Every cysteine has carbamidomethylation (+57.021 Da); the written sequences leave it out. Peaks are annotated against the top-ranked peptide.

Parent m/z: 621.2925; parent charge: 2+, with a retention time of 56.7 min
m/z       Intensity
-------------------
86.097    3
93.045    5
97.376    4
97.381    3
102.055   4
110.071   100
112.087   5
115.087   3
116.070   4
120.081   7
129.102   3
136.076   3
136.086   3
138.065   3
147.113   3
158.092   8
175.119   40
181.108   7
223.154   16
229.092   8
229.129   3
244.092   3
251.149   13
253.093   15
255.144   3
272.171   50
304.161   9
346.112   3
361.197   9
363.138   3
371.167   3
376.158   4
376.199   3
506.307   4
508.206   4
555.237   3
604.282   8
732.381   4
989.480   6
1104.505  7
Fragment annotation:
175.119: y(1)
304.161: y(2)
732.381: y(6)
989.480: y(8)
1104.505: y(9)
253.093: b(2)
158.092: y(1)-NH3
363.138: b(3)-H2O
244.092: internal DQ
86.097: immonium L/I
102.055: immonium E
110.071: immonium H
112.087: immonium R-NH3
Proposed peptides:
1. HDQELSVEER, 99%
Chemical formula: C50H80N16O21 | Calculated monoisotopic mass: 1240.5684 Da | Share of listed intensity explained: 53% | Termini: one end was not made by the enzyme | Stretches of unproven order: Q3-E4, L5-E8

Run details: Derived from Chlamydomonas reinhardtii. Experimental condition: strain: M32; genotype: wild type; material: isolated cilia. The proteins had been digested by trypsin. Instrument and fragmentation method: Q Exactive HF, HCD.